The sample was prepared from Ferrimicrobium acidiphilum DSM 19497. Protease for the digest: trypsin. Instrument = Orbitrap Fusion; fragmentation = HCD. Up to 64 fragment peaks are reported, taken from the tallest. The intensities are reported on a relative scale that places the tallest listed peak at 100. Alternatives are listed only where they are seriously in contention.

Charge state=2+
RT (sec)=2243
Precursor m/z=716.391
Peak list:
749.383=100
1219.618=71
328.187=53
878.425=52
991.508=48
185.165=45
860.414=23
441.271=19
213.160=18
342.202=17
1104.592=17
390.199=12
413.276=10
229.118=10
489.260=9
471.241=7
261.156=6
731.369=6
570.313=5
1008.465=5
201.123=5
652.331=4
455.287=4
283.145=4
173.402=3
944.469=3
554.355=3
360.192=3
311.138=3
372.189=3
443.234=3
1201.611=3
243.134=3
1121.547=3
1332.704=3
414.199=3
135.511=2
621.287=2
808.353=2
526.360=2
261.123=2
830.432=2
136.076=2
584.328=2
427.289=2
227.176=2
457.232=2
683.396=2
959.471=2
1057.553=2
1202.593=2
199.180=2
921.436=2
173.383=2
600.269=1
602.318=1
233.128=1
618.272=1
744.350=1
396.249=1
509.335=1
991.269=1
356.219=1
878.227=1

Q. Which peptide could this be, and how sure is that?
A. VIDLLEPYVQ[Deamidated]GGK [very high, 99%]

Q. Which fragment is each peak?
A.
749.383 → y7
1219.618 → y11
328.187 → b3
878.425 → y8
991.508 → y9
185.165 → a2
860.414 → y8-H2O
441.271 → b4
213.160 → b2
342.202 → internal IDL
1104.592 → y10
390.199 → y4
413.276 → a4
229.118 → internal ID
471.241 → internal DLLE
261.156 → y3
201.123 → internal ID-CO
652.331 → y6
455.287 → internal IDLL
554.355 → b5
360.192 → internal PYV
372.189 → y4-H2O
1201.611 → y11-H2O
243.134 → internal LE
1332.704 → y12
526.360 → a5
261.123 → internal PY
136.076 → imm Y
227.176 → internal LL
683.396 → b6
1202.593 → y11-NH3
199.180 → internal LL-CO
233.128 → internal PY-CO
356.219 → internal LLE